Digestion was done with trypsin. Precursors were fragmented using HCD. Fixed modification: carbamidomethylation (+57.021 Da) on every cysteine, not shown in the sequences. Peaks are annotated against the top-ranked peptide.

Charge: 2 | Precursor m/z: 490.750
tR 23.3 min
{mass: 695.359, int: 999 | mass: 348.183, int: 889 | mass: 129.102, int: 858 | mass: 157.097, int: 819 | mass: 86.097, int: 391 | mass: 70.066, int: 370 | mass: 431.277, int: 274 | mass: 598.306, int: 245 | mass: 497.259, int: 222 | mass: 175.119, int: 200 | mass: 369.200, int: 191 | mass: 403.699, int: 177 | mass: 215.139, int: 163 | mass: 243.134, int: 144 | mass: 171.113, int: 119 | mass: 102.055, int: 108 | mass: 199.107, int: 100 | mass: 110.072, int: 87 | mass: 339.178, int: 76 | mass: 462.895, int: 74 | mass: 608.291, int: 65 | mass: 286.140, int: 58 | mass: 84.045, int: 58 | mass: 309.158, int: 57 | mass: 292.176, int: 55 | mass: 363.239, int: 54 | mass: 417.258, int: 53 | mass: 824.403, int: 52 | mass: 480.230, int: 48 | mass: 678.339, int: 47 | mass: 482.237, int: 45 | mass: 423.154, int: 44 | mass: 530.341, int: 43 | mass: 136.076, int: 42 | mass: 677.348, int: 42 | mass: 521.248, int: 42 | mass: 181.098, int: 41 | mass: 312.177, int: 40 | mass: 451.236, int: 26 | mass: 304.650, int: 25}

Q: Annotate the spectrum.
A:
  175.12 y1 +R
  312.18 y2 +H
  369.20 y3 +G
  497.26 y4 +Q
  598.31 y5 +T
  695.36 y6 +P
  348.18 y6^2
  824.40 y7 +E
  157.10 b1 +(carb)-L
  286.14 b2 +E
  480.23 y4-17
  677.35 y6-18
  678.34 y6-17
  339.18 y6-18^2
  129.10 a1
  482.24 prec-17^2
  171.11 int(PT-28)
  181.10 int(PT-18)
  199.11 int(PT)
  521.25 int(PTQGH)
  70.07 P immonium
  84.05 E-18 immonium
  86.10 L/I immonium
  102.06 E immonium
  110.07 H immonium

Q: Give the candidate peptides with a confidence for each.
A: (carb)-LEPTQGHR - 99%

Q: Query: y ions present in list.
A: y1, y2, y3, y4, y5, y6 and y7.

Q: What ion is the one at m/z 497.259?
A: The peak at m/z 497.259 is assigned to y4, which represents the last 4 residues (QGHR), charge 1+.